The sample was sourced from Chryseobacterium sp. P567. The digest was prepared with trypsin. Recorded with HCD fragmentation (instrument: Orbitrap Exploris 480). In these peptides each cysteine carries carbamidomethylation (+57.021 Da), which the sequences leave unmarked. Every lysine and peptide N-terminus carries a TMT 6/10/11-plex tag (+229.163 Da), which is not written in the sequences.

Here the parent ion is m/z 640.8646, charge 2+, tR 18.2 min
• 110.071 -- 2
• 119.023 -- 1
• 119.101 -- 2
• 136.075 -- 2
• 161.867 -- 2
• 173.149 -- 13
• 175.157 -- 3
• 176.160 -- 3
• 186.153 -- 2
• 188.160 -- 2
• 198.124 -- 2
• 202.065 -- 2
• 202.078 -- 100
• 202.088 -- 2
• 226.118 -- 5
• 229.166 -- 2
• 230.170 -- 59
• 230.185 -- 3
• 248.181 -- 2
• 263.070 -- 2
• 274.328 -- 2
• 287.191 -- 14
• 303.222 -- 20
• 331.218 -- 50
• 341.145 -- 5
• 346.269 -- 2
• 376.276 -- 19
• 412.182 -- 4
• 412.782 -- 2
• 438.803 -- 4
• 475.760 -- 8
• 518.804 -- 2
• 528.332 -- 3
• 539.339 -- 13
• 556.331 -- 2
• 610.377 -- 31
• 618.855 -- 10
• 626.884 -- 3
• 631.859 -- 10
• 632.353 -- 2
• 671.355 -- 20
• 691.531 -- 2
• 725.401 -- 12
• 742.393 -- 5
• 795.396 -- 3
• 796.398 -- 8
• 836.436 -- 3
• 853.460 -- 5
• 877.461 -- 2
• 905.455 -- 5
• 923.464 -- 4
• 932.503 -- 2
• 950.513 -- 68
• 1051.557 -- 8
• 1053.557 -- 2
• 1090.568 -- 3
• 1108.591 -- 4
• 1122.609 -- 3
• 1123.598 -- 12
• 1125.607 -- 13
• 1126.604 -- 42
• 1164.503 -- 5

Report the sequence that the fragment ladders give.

At charge 2+, a precursor m/z of 640.8646 gives a neutral mass of 1279.715 Da.

Start at 19.018 (water plus a proton) and follow the y series from the C-terminus:
y1 376.276: +357.258 = K(+229.16)
y2 539.339: +163.063 = Y
y3 610.377: +71.038 = A
y4 725.401: +115.024 = D
y5 853.460: +128.059 = Q
y6 950.513: +97.053 = P
Last y -> MH+ (whole peptide): 330.21 = T with the terminal +229.16

b-ion series, N-terminus onward, starting at 1.007 (a proton):
b1 331.218: +330.211 = T with the terminal +229.16
b3 556.331: +225.113 = perhaps P + Q (order unknown)
b4 671.355: +115.024 = D
b5 742.393: +71.038 = A
b6 905.455: +163.062 = Y
Last b ion to whole peptide (MH+, less water): 357.26 = K(+229.16)

The peptide that matches is TPQDAYK, with a calculated mass of 1279.718 Da.

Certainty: very strong
Explained peaks: 136.075 [imm(Y)] | 198.124 [PQ-CO internal] | 226.118 [PQ internal] | 230.170 [cleaved tag] | 303.222 [a1] | 331.218 [b1] | 341.145 [PQD internal] | 376.276 [y1] | 412.182 [PQDA internal] | 475.760 [y6(2+)] | 528.332 [a3] | 539.339 [y2] | 556.331 [b3] | 610.377 [y3] | 631.859 [precursor-H2O(2+)] | 632.353 [precursor-NH3(2+)] | 671.355 [b4] | 725.401 [y4] | 742.393 [b5] | 836.436 [y5-NH3] | 853.460 [y5] | 877.461 [a6] | 905.455 [b6] | 932.503 [y6-H2O] | 950.513 [y6]